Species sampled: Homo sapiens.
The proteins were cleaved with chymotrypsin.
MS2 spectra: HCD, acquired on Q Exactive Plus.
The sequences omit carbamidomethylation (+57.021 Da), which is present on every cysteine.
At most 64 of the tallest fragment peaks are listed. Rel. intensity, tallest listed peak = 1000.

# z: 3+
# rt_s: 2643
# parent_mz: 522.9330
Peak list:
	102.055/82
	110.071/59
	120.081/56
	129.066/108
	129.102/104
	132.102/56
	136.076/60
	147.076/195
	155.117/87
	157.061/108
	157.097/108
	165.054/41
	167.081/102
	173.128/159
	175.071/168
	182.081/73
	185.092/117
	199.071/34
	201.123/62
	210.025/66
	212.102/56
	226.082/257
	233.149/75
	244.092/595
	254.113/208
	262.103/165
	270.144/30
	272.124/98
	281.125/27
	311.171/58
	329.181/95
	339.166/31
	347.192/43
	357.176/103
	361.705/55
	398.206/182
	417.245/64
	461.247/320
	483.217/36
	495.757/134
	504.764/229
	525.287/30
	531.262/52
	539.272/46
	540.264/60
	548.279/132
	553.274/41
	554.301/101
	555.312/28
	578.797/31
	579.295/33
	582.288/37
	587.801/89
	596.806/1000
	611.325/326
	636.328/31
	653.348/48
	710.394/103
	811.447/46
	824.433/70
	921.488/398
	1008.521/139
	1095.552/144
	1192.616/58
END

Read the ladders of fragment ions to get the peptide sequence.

For the precursor at m/z 522.9330 in charge state 3+, the neutral mass is 1565.777 Da.

y fragments, read from the C-terminus, starting with one water and one proton (19.018):
y1 132.102: +113.084 = L/I
y3 417.245: +285.143 = maybe E + R, or V + W; order not shown
y4 554.301: +137.056 = H
y5 611.325: +57.024 = G
y6 710.394: +99.069 = V
y7 824.433: +114.039 = N
y8 921.488: +97.055 = P
y9 1008.521: +87.033 = S
y10 1095.552: +87.031 = S
From the last y ion to the intact peptide (MH+): 471.23 = a gap that this step does not resolve

With a proton (1.007) as the starting point, the b ladder from the N-terminus reads:
b2 175.071: +174.064 = tentatively S + S
b3 262.103: +87.032 = S

Given the precursor mass, the b ion at 262.103 and the y ion at 1095.552 break bonds that are 210.14 apart: maybe L/I + P; order not shown

The steps fix [gap 174.064]S[gap 210.14]SSPNVGH[gap 285.143]L, where a mass stands for residues that they leave open. L stands for leucine or isoleucine, which have the same mass.

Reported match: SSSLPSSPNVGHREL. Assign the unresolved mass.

SS accounts for the 174.064 gap (calc. 174.064).
LP accounts for the 210.14 gap (calc. 210.137).
RE accounts for the 285.143 gap (calc. 285.144).
Calculated mass 1565.780 Da; observed 1565.777 Da.

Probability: 0.99
Marked peaks: 102.055 (Imm-E) | 110.071 (Imm-H) | 129.102 (internal-VG-CO) | 132.102 (y1) | 147.076 (a2) | 157.061 (b2-H2O) | 157.097 (internal-VG) | 167.081 (internal-PS-H2O) | 173.128 (internal-SL-CO) | 175.071 (b2) | 185.092 (internal-PS) | 201.123 (internal-SL) | 212.102 (internal-PN) | 244.092 (b3-H2O) | 254.113 (internal-PSS-H2O) | 262.103 (b3) | 272.124 (internal-PSS) | 311.171 (internal-PNV) | 357.176 (b4-H2O) | 398.206 (internal-SPNV) | 417.245 (y3) | 461.247 (y8^2+) | 483.217 (internal-PSSPN) | 495.757 (y9-H2O^2+) | 504.764 (y9^2+) | 539.272 (y10-H2O^2+) | 548.279 (y10^2+) | 554.301 (y4) | 582.288 (internal-PSSPNV) | 587.801 (y11-H2O^2+) | 596.806 (y11^2+) | 611.325 (y5) | 653.348 (y12^2+) | 710.394 (y6) | 824.433 (y7) | 921.488 (y8) | 1008.521 (y9) | 1095.552 (y10)